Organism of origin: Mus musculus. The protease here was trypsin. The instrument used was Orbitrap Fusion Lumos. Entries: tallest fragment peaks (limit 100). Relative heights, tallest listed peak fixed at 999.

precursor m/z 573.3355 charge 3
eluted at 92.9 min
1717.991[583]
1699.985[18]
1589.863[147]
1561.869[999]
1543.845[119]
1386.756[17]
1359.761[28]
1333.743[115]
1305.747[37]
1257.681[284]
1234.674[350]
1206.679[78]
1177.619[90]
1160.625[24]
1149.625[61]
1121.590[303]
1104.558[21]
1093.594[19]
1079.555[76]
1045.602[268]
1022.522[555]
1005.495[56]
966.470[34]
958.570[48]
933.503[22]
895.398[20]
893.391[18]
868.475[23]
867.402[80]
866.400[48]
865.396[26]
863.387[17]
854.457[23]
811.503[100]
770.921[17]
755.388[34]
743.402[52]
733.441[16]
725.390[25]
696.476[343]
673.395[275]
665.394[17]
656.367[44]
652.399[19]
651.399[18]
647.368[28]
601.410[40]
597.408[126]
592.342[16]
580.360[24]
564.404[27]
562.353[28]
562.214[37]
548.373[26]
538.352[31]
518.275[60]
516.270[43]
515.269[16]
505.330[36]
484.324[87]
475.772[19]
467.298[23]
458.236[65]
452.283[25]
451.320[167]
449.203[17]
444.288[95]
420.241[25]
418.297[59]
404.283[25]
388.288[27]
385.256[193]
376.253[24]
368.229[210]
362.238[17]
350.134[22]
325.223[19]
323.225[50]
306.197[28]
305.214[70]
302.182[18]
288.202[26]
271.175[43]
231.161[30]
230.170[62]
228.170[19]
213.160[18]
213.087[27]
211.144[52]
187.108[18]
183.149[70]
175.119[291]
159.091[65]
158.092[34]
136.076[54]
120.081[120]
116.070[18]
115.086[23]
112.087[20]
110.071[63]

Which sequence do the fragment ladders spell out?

The precursor m/z of 573.3355 at charge 3+ translates to a neutral mass of 1716.985 Da.

With water plus a proton (19.018) as the starting point, the y ladder from the C-terminus reads:
y1 175.119: +156.101 = R
y2 288.202: +113.083 = L/I
y3 385.256: +97.054 = P
y4 484.324: +99.068 = V
y5 597.408: +113.084 = L/I
y6 696.476: +99.068 = V
y7 811.503: +115.027 = D
y8 958.570: +147.067 = F
y9 1045.602: +87.032 = S
y10 1160.625: +115.023 = D
y11 1257.681: +97.056 = P
Taking the last y ion from MH+ leaves 460.31 = R with the terminal +304.21

b series, N-terminal residue first, counted from a proton (1.007):
b 673.395: +672.388 = a stretch of undetermined residues
b 1022.522: +349.127 = a gap (could be W + Y, in either order)
b 1121.590: +99.068 = V
b 1234.674: +113.084 = L/I
b 1333.743: +99.069 = V
What is left from the last b ion to MH+ less water: 366.24 = a stretch of undetermined residues

The peptide (+304.21)-RPDSFDVLVPLR is the match, with a theoretical mass of 1716.985 Da. Telling L from I takes more than these masses.

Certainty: 99%
Assignments:
| m/z | ion |
|---|---|
| 175.12 | y_1 |
| 288.20 | y_2 |
| 385.26 | y_3 |
| 484.32 | y_4 |
| 597.41 | y_5 |
| 696.48 | y_6 |
| 811.50 | y_7 |
| 958.57 | y_8 |
| 1045.60 | y_9 |
| 1160.63 | y_10 |
| 1257.68 | y_11 |
| 231.16 | b_1^2 |
| 673.40 | b_3 |
| 1022.52 | b_6 |
| 1121.59 | b_7 |
| 1234.67 | b_8 |
| 1333.74 | b_9 |
| 158.09 | y_1-17 |
| 271.18 | y_2-17 |
| 368.23 | y_3-17 |
| 467.30 | y_4-17 |
| 656.37 | b_3-17 |
| 743.40 | b_4-17 |
| 1005.50 | b_6-17 |
| 1104.56 | b_7-17 |
| 1093.59 | a_7 |
| 1206.68 | a_8 |
| 1305.75 | a_9 |
| 1717.99 | prec |
| 183.15 | int(PL-28) |
| 211.14 | int(PL) |
| 213.09 | int(PD) |
| 213.16 | int(VL) |
| 350.13 | int(DSF) |
| 449.20 | int(SFDV) |
| 562.21 | int(PDSFD) |
| 112.09 | immonium R-17 |
| 120.08 | immonium F |
| 305.21 | cleaved tag |